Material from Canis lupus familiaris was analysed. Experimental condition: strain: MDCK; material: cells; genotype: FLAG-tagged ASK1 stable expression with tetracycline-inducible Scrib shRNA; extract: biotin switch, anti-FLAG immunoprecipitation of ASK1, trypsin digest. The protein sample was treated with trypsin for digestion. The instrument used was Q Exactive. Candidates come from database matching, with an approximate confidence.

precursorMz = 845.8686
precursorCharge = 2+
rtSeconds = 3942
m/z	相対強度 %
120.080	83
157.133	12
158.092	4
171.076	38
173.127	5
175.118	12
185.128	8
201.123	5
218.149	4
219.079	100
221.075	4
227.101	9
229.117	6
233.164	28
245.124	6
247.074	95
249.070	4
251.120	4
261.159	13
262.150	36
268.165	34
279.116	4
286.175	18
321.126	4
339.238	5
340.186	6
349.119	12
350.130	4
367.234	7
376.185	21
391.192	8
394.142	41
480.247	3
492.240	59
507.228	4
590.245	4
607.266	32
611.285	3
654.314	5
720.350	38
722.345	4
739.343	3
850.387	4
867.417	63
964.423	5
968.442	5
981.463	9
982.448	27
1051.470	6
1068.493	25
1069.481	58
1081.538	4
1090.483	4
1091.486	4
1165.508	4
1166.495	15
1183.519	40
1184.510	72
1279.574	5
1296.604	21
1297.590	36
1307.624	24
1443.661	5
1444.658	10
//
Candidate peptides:
* DMFLDSN(deam)FLDTESR [possible]
* DMFLDSNFLDTESR as its M+1 isotope [possible]
The 1 Da shift has two readings: isotope or deamidation.
Source protein: mitogen-activated protein kinase kinase kinase (MAP3K5, A0A8C0M897)
Protein positions: 391-404
Taxon: Canis lupus
Observed mass: 1689.723 Da
Marked peaks under the best match: 120.080 = imm(F); 158.092 = y_1-NH3; 175.118 = y_1; 201.123 = internal LD-CO; 219.079 = a_2; 229.117 = internal LD; 233.164 = internal FL-CO; 245.124 = y_2-NH3; 247.074 = b_2; 251.120 = internal MF-CO; 261.159 = internal FL; 262.150 = y_2; 279.116 = internal MF; 376.185 = internal FLD; 391.192 = y_3; 394.142 = b_3; 492.240 = y_4; 507.228 = b_4; 590.245 = y_5-NH3; 607.266 = y_5; 720.350 = y_6; 850.387 = y_7-NH3; 867.417 = y_7; 982.448 = y_8; 1051.470 = y_9-H2O; 1069.481 = y_9; 1166.495 = y_10-H2O; 1184.510 = y_10; 1279.574 = y_11-H2O; 1297.590 = y_11; 1444.658 = y_12